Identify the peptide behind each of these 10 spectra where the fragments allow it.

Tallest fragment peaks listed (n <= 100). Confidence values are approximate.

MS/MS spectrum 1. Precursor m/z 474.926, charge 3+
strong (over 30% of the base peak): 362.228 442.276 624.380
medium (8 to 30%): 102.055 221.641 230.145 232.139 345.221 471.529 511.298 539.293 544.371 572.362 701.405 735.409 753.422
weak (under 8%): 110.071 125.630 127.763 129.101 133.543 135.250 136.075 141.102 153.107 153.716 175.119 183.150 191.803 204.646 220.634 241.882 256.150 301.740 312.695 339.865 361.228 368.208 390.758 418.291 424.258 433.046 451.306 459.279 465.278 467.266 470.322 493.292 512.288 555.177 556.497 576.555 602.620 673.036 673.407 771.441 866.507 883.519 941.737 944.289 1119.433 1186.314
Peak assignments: 175.119 is y1 +R, 232.139 is y2 +G, 345.221 is y3 +L, 442.276 is y4 +P, 221.641 is y4++, 883.519 is b6-H3PO4
Possible identities:
- [iTRAQ8plex]-SPTT[Phospho]PLPLGR: likely, 65%
- [iTRAQ8plex]-S[Phospho]PTTPLPLGR: long shot, 20%
- [iTRAQ8plex]-SPT[Phospho]TPLPLGR: long shot, 10%

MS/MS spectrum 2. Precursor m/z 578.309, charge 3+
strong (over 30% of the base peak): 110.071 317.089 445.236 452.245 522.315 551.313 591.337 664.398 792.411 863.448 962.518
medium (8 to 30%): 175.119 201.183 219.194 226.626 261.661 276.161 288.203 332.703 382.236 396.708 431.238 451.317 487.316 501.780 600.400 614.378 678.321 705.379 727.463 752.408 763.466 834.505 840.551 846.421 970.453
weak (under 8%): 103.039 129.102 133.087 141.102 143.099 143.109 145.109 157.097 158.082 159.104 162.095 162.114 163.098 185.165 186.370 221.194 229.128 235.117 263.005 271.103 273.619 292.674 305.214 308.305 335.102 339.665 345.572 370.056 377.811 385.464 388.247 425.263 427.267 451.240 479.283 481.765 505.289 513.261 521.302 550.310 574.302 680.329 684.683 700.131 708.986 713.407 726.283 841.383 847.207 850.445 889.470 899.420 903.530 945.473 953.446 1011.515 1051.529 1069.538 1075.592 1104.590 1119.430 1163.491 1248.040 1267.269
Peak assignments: 175.119 is y1 +R, 288.203 is y2 +L, 425.263 is y3 +H, 899.420 is y7, 970.453 is y8 +A, 1069.538 is y9 +V, 452.245 is b1 +[iTRAQ8plex]-M[Oxidation], 551.313 is b2 +V, 664.398 is b3 +L, 763.466 is b4 +V, 834.505 is b5 +A, 953.446 is y8-NH3, 1051.529 is y9-H2O, 487.316 is b2-CH4SO, 600.400 is b3-CH4SO, 903.530 is b6-H2O, 110.071 is immonium H, 305.214 is tag ion
Possible identities:
- [iTRAQ8plex]-M[Oxidation]VLVASNC[Carbamidomethyl]P[Oxidation]HLR: near certain, 99%
Theoretical neutral mass: 1731.9067 Da

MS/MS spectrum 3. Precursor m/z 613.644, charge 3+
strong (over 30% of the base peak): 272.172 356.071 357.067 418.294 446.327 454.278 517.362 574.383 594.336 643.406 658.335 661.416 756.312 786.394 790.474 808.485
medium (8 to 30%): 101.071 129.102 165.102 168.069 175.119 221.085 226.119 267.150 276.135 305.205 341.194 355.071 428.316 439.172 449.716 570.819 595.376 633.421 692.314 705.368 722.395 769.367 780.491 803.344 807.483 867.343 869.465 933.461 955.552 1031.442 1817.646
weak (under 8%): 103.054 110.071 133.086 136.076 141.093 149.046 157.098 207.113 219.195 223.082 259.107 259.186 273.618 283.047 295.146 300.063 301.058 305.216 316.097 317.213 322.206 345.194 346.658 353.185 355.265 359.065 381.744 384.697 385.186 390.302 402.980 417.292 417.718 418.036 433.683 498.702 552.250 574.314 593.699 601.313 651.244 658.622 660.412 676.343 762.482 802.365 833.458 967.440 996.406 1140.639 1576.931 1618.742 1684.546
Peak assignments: 175.119 is y1 +R, 272.172 is y2 +P, 439.172 is y3 +S[Phospho], 552.250 is y4 +L, 756.312 is y6 +GM[Oxidation], 1031.442 is y8 +FQ, 418.294 is b1 +[iTRAQ8plex]-I, 517.362 is b2 +V, 574.383 is b3 +G, 661.416 is b4 +S, 808.485 is b5 +F, 955.552 is b6 +F, 1140.639 is b8 +QG, 341.194 is y3-H3PO4, 454.278 is y4-H3PO4, 601.313 is y5-H3PO4, 658.335 is y6-H3PO4, 692.314 is y6-CH4SO, 786.394 is y7-H3PO4, 867.343 is y7-NH3, 433.683 is y7-H2O++, 933.461 is y8-H3PO4, 967.440 is y8-CH4SO, 643.406 is b4-H2O, 790.474 is b5-H2O, 390.302 is a1, 633.421 is a4, 780.491 is a5, 129.102 is int. VG-CO, 157.098 is int. VG, 267.150 is int. FF-CO, 276.135 is int. FQ, 295.146 is int. FF, 101.071 is immonium Q, 305.216 is tag ion
Possible identities:
- [iTRAQ8plex]-IVGSFFQGM[Oxidation]LS[Phospho]PR: near certain, 99%
Theoretical neutral mass: 1837.9105 Da

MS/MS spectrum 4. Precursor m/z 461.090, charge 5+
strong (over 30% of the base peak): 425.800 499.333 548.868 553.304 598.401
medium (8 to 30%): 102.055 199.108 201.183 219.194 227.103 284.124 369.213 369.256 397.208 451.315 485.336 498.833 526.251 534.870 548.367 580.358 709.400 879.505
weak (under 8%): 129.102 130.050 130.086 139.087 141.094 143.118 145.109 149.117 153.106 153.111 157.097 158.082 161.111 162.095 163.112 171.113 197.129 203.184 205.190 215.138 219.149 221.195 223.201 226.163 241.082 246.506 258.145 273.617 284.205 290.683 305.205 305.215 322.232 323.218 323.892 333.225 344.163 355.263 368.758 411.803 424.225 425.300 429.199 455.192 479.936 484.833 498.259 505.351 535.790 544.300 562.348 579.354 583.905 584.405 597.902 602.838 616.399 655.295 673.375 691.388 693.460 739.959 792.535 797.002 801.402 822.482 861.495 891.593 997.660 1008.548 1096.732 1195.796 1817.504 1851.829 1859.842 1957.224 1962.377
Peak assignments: 451.315 is y1 +K[iTRAQ8plex], 226.163 is y1++, 580.358 is y2 +E, 290.683 is y2++, 709.400 is y3 +E, 822.482 is y4 +L, 879.505 is y5 +G, 1008.548 is y6 +E, 553.304 is y7++ +P, 602.838 is y8++ +V, 369.256 is b1++ +[iTRAQ8plex]-K[iTRAQ8plex], 425.800 is b2++ +L, 997.660 is b3 +F, 499.333 is b3++, 1096.732 is b4 +V, 548.868 is b4++, 1195.796 is b5 +V, 598.401 is b5++, 739.959 is b8++ +PEG, 562.348 is y2-H2O, 691.388 is y3-H2O, 861.495 is y5-H2O, 544.300 is y7-H2O++, 143.118 is int. GL-CO, 171.113 is int. GL, 197.129 is int. VP, 199.108 is int. PE-CO, 227.103 is int. PE, 284.124 is int. PEG, 397.208 is int. PEGL, 429.199 is int. EGLE, 526.251 is int. PEGLE, 655.295 is int. PEGLEE, 102.055 is immonium E, 305.215 is tag ion
Possible identities:
- [iTRAQ8plex]-K[iTRAQ8plex]LFVVPEGLEEK[iTRAQ8plex] as its M+1 isotope: very likely, 90%
Theoretical neutral mass: 2299.3919 Da

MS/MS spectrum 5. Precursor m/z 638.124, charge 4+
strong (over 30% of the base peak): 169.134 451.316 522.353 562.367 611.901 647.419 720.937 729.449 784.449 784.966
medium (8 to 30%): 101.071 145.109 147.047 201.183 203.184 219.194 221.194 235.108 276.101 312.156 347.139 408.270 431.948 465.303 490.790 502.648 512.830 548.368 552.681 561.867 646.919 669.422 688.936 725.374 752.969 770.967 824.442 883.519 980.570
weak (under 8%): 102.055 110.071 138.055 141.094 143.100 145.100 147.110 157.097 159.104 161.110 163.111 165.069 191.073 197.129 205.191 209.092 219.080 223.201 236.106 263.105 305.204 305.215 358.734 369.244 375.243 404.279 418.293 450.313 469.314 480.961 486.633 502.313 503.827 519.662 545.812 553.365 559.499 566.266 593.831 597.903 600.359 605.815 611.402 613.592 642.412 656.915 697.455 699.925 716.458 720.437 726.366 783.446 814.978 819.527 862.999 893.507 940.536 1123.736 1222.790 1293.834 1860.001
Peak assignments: 451.316 is y1 +K[iTRAQ8plex], 522.353 is y2 +A, 669.422 is y3 +F, 784.449 is y4 +D, 883.519 is y5 +V, 980.570 is y6 +P, 490.790 is y6++, 404.279 is b1 +[iTRAQ8plex]-V, 469.314 is b3++ +K[iTRAQ8plex]T, 512.830 is b4++ +S, 1123.736 is b5 +V, 562.367 is b5++, 1222.790 is b6 +V, 611.901 is b6++, 1293.834 is b7 +A, 647.419 is b7++, 720.937 is b8++ +M[Oxidation], 784.966 is b9++ +Q, 940.536 is b12++ +PVD, 545.812 is y7-H2O++, 503.827 is b4-H2O++, 553.365 is b5-H2O++, 169.134 is int. PV-CO, 197.129 is int. PV, 219.080 is int. AM[Oxidation], 235.108 is int. DF-CO, 263.105 is int. DF, 276.101 is int. M[Oxidation]Q, 312.156 is int. PVD, 347.139 is int. AM[Oxidation]Q, 101.071 is immonium Q, 305.215 is tag ion
Possible identities:
- [iTRAQ8plex]-VK[iTRAQ8plex]TSVVAM[Oxidation]QPVDFAK[iTRAQ8plex] as its M+1 isotope: near certain, 98%
Theoretical neutral mass: 2547.4863 Da

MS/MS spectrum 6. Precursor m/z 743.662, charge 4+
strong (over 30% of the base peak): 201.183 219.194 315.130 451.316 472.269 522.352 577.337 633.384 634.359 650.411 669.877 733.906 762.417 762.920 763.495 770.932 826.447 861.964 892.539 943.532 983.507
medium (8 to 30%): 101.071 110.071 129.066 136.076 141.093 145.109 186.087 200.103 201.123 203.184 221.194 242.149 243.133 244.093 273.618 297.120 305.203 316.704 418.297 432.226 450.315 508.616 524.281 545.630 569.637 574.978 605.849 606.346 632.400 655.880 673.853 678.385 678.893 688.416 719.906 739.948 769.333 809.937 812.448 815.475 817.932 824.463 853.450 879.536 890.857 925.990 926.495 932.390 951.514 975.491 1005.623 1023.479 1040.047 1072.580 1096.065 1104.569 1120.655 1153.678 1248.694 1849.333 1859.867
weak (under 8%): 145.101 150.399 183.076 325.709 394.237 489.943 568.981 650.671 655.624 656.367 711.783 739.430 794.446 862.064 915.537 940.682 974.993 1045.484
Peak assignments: 451.316 is y1 +K[iTRAQ8plex], 522.352 is y2 +A, 650.411 is y3 +Q, 325.709 is y3++, 763.495 is y4 +I, 892.539 is y5 +E, 1005.623 is y6 +I, 1120.655 is y7 +D, 418.297 is b1 +[iTRAQ8plex]-I, 815.475 is b4 +M[Oxidation]IH, 943.532 is b5 +Q, 472.269 is b5++, 1153.678 is b7 +PL, 577.337 is b7++, 605.849 is b8++ +G, 634.359 is b9++ +G, 669.877 is b10++ +A, 733.906 is b11++ +Q, 762.417 is b12++ +G, 826.447 is b13++ +Q, 861.964 is b14++ +A, 925.990 is b15++ +Q, 983.507 is b16++ +D, 1040.047 is b17++ +I, 1104.569 is b18++ +E, 632.400 is y3-H2O, 633.384 is y3-NH3, 879.536 is b5-CH4SO, 817.932 is b13-NH3++, 853.450 is b14-NH3++, 974.993 is b16-NH3++, 1096.065 is b18-NH3++, 915.537 is a5, 129.066 is int. GA, 186.087 is int. QG, 200.103 is int. AQ, 242.149 is int. IQ, 243.133 is int. IE, 244.093 is int. QD, 315.130 is int. AQD, 524.281 is int. PLGGAQ, 101.071 is immonium Q, 110.071 is immonium H, 606.346 is b8++ iso1, 762.920 is b12++ iso1, 926.495 is b15++ iso1, 975.491 is b16-NH3++ iso1
Possible identities:
- [iTRAQ8plex]-IM[Oxidation]IHQPLGGAQGQAQDIEIQAK[iTRAQ8plex] as its M+1 isotope: near certain, 99%
Theoretical neutral mass: 2969.6218 Da

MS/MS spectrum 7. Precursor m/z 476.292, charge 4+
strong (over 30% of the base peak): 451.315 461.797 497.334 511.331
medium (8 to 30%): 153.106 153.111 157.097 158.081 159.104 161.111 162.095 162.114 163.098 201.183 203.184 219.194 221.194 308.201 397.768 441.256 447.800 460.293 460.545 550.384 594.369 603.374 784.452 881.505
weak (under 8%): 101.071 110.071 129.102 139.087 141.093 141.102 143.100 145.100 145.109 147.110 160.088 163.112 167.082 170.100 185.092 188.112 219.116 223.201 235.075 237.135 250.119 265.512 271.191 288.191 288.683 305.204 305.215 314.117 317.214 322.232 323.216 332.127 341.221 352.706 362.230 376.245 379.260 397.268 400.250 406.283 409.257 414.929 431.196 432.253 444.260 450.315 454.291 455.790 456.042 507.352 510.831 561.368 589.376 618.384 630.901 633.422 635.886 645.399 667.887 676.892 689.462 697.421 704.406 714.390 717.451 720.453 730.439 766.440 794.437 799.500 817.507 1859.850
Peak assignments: 451.315 is y1 +K[iTRAQ8plex], 550.384 is y2 +V, 697.421 is y3 +M[Oxidation], 784.452 is y4 +S, 881.505 is y5 +P, 441.256 is y5++, 362.230 is b1 +[iTRAQ8plex]-G, 397.768 is b2++ +K[iTRAQ8plex], 461.797 is b3++ +Q, 511.331 is b4++ +V, 603.374 is b6++ +PS, 676.892 is b7++ +M[Oxidation], 633.422 is y3-CH4SO, 720.453 is y4-CH4SO, 766.440 is y4-H2O, 817.507 is y5-CH4SO, 409.257 is y5-CH4SO++, 432.253 is y5-H2O++, 594.369 is b6-H2O++, 667.887 is b7-H2O++, 460.293 is precursor-CH4SO++++, 157.097 is int. PS-CO, 167.082 is int. PS-H2O, 185.092 is int. PS, 235.075 is int. SM[Oxidation], 314.117 is int. PSM[Oxidation]-H2O, 332.127 is int. PSM[Oxidation], 431.196 is int. VPSM[Oxidation], 561.368 is int. K[iTRAQ8plex]Q, 101.071 is immonium Q, 305.215 is tag ion, 460.545 is precursor-CH4SO++++ iso1
Possible identities:
- [iTRAQ8plex]-GK[iTRAQ8plex]QVPSM[Oxidation]VK[iTRAQ8plex]: near certain, 99%
Theoretical neutral mass: 1901.1536 Da

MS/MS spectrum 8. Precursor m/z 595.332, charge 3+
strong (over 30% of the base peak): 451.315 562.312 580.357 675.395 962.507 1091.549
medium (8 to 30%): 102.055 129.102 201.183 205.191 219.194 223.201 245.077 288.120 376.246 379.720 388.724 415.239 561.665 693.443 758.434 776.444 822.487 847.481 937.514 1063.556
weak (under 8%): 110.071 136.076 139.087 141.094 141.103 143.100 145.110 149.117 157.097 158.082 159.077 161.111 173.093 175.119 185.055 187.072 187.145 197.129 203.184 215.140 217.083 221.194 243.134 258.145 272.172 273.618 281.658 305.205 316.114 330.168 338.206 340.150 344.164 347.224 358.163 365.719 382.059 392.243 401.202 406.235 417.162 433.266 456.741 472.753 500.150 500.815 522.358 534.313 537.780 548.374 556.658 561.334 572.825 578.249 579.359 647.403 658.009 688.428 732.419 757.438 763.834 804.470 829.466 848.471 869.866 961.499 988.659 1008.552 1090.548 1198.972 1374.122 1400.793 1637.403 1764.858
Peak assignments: 451.315 is y1 +K[iTRAQ8plex], 580.357 is y2 +E, 693.443 is y3 +I, 347.224 is y3++, 822.487 is y4 +E, 937.514 is y5 +D, 1008.552 is y6 +A, 376.246 is b1 +[iTRAQ8plex]-A, 433.266 is b2 +G, 562.312 is b3 +E, 675.395 is b4 +L, 776.444 is b5 +T, 847.481 is b6 +A, 962.507 is b7 +D, 1091.549 is b8 +E, 804.470 is y4-H2O, 758.434 is b5-H2O, 829.466 is b6-H2O, 534.313 is a3, 647.403 is a4, 1063.556 is a8, 159.077 is int. GE-CO, 173.093 is int. TA, 187.072 is int. GE, 187.145 is int. LT-CO, 197.129 is int. LT-H2O, 215.140 is int. LT, 217.083 is int. DE-CO, 243.134 is int. EL, 245.077 is int. DE, 288.120 is int. TAD, 316.114 is int. ADE, 340.150 is int. DEI-H2O, 358.163 is int. DEI, 401.202 is int. GELT, 417.162 is int. TADE, 102.055 is immonium E, 848.471 is b6 iso1
Possible identities:
- [iTRAQ8plex]-AGELTADEIEK[iTRAQ8plex]: near certain, 99%
Theoretical neutral mass: 1782.9825 Da

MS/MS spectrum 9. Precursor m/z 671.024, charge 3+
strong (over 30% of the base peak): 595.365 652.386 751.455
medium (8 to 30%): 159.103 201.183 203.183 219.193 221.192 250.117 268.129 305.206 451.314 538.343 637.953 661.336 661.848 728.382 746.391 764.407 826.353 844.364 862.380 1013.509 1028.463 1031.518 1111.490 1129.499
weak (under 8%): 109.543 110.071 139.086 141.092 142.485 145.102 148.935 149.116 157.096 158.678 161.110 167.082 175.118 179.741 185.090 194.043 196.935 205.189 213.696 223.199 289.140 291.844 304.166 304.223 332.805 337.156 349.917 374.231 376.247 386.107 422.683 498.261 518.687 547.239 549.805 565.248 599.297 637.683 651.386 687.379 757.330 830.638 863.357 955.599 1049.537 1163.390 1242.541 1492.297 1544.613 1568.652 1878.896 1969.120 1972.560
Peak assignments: 451.314 is y1 +K[iTRAQ8plex], 538.343 is y2 +S, 595.365 is y3 +G, 652.386 is y4 +G, 751.455 is y5 +V, 862.380 is b5, 757.330 is b4-H2O, 764.407 is b5-H3PO4, 844.364 is b5-H2O, 1028.463 is b7-H2O, 1049.537 is b8-H3PO4, 1129.499 is b8-H2O, 305.206 is tag ion
Possible identities:
- [iTRAQ8plex]-S[Phospho]TTTSPSTIVGGSK[iTRAQ8plex]: toss-up, 50%
- [iTRAQ8plex]-ST[Phospho]TTSPSTIVGGSK[iTRAQ8plex]: long shot, 20%
- [iTRAQ8plex]-STT[Phospho]TSPSTIVGGSK[iTRAQ8plex]: long shot, 20%

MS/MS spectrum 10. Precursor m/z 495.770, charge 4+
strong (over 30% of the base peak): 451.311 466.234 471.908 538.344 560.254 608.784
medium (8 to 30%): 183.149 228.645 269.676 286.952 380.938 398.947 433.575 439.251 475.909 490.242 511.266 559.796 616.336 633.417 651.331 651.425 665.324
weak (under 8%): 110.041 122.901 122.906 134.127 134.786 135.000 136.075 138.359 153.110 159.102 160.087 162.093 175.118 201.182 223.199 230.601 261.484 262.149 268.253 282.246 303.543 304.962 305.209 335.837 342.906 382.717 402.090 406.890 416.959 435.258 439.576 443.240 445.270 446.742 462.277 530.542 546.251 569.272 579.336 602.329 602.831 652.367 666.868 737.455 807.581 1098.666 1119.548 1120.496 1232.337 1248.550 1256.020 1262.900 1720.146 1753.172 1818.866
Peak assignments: 451.311 is y1 +K[iTRAQ8plex], 538.344 is y2 +S, 269.676 is y2++, 651.425 is y3 +L, 560.254 is b6++, 608.784 is b7++ +P, 665.324 is b8++ +I, 633.417 is y3-H2O, 382.717 is b4-H3PO4++, 446.742 is b5-H3PO4++, 511.266 is b6-H3PO4++, 559.796 is b7-H3PO4++, 616.336 is b8-H3PO4++, 305.209 is tag ion
Possible identities:
- [iTRAQ8plex]-RSS[Phospho]FQEPILSK[iTRAQ8plex]: toss-up, 55%
- [iTRAQ8plex]-RS[Phospho]SFQEPILSK[iTRAQ8plex]: long shot, 35%

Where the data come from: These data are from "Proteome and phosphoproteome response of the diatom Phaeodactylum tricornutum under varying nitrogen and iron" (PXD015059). The origin of the sample is Phaeodactylum tricornutum. The peptides were measured on LTQ Orbitrap Velos.